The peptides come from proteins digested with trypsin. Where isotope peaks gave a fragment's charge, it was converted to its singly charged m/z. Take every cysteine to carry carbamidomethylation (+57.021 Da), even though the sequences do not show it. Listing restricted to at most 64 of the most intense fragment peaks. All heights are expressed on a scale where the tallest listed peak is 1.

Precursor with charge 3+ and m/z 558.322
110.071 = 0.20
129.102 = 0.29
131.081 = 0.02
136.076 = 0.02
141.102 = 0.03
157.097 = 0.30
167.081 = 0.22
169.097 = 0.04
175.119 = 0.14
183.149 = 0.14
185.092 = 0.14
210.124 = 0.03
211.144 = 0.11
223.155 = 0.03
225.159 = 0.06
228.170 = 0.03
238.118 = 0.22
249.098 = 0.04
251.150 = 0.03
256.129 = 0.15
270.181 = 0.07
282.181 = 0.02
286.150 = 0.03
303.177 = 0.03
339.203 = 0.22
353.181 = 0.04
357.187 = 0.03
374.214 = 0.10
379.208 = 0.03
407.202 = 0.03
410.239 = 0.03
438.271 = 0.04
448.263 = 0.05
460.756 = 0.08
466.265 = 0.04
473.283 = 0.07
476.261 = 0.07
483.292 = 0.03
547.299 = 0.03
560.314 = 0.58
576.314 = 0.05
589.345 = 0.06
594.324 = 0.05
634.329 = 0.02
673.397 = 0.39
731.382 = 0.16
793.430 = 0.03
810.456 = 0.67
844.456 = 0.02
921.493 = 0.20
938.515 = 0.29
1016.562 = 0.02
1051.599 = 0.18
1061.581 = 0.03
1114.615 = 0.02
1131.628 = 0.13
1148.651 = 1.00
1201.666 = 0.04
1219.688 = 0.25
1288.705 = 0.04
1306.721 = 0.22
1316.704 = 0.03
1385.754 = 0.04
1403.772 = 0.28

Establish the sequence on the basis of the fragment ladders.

For the precursor at m/z 558.322 in charge state 3+, the neutral mass is 1671.944 Da.

y series from the C-terminal end, starting value H2O + H+ (19.018):
y1 175.119: +156.101 = R
y2 303.177: +128.058 = Q
y3 374.214: +71.037 = A
y4 473.283: +99.069 = V
y5 560.314: +87.031 = S
y6 673.397: +113.083 = L/I
y7 810.456: +137.059 = H
y8 938.515: +128.059 = Q
y9 1051.599: +113.084 = L/I
y10 1148.651: +97.052 = P
y11 1219.688: +71.037 = A
y12 1306.721: +87.033 = S
y13 1403.772: +97.051 = P
Difference between MH+ and the last y ion: 269.18 = possibly L/I + R (order not shown)

Reading from the N-terminal end, the b series starts at a proton (1.007):
b ion 157.097: +156.090 = possibly R, or G + V (order not shown)
b ion 270.181: +113.084 = L/I

Result: [156.090]LPSAPLQHLSVAQR, incomplete where a mass is shown. Mass does not tell L from I, so L stands for either.

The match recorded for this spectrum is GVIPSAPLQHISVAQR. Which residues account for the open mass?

GV weighs 156.090, for the gap of 156.090.
The peptide's calculated mass is 1671.942 Da.

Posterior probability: 99%
Peak labels:
- 110.071: immonium H
- 129.102: a2
- 141.102: internal AP-CO
- 157.097: b2
- 167.081: internal PS-H2O
- 169.097: internal AP
- 175.119: y1
- 183.149: internal IP-CO
- 185.092: internal PS
- 211.144: internal IP
- 223.155: internal HI-CO
- 238.118: internal PSA-H2O
- 251.150: internal HI
- 256.129: internal PSA
- 270.181: b3
- 282.181: internal APL
- 286.150: y2-NH3
- 303.177: y2
- 339.203: internal PLQ
- 353.181: internal PSAP
- 357.187: y3-NH3
- 374.214: y3
- 379.208: internal LQH
- 410.239: internal APLQ
- 460.756: y8-H2O++
- 466.265: internal PSAPL
- 473.283: y4
- 476.261: internal PLQH
- 560.314: y5
- 589.345: internal PLQHI
- 594.324: internal PSAPLQ
- 673.397: y6
- 793.430: y7-NH3
- 810.456: y7
- 921.493: y8-NH3
- 938.515: y8
- 1051.599: y9
- 1131.628: y10-NH3
- 1148.651: y10
- 1219.688: y11
- 1288.705: y12-H2O
- 1306.721: y12
- 1385.754: y13-H2O
- 1403.772: y13